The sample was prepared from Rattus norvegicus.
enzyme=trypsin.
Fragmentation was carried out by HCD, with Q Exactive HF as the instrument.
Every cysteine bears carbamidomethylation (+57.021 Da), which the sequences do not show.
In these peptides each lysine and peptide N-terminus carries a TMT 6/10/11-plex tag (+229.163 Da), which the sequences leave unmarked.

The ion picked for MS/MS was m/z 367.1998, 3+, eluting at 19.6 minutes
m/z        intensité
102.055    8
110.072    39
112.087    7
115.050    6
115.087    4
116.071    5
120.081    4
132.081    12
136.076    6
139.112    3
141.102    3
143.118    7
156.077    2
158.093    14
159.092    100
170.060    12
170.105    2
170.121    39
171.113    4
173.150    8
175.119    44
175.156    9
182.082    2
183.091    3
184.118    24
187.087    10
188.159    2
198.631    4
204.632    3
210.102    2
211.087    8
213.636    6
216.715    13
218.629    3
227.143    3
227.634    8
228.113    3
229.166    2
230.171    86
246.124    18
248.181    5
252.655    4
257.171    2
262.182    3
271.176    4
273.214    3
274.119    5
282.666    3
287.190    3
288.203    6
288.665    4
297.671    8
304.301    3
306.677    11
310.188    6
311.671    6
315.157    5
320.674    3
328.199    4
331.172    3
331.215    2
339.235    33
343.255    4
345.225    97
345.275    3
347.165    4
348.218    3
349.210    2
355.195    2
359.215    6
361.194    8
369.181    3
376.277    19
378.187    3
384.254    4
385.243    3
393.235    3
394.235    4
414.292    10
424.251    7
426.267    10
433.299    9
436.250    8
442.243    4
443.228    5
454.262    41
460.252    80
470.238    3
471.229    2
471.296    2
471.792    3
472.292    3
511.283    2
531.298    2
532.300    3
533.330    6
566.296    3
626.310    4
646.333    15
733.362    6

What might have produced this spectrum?
  HSWDGLR | 0.99

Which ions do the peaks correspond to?
- 159.09: imm. W
- 345.23: y3
- 230.17: whole tag
- 460.25: y4
- 175.12: y1
- 454.26: b2
- 110.07: imm. H
- 339.24: a1
- 184.12: b1²⁺
- 246.12: int(SW-CO)
- 646.33: y5
- 158.09: y1-NH3
- 426.27: a2
- 361.19: precursor-H2O³⁺
- 436.25: b2-H2O
- 227.63: b2²⁺
- 112.09: imm. R-NH3
- 143.12: int(GL-CO)
- 288.20: y2
- 733.36: y6
- 311.67: b3-H2O²⁺
- 443.23: y4-NH3
- 315.16: y5-NH3²⁺
- 274.12: int(SW)
- 271.18: y2-NH3
- 328.20: y3-NH3
- 442.24: y4-H2O
- 171.11: int(GL)
- 320.67: b3²⁺
- 378.19: b4²⁺
- 369.18: b4-H2O²⁺
- 218.63: b2-H2O²⁺

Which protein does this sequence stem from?
dipeptidyl-peptidase IV (Dpp9, A0A8I6GBE0), residues 127 to 133.

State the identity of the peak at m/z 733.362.
What appears at m/z 733.362 is y6, namely the last 6 residues (SWDGLR), charge 1+.

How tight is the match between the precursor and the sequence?
+0.2 ppm, based on a calculated m/z of 367.1997.

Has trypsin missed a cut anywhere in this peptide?
None.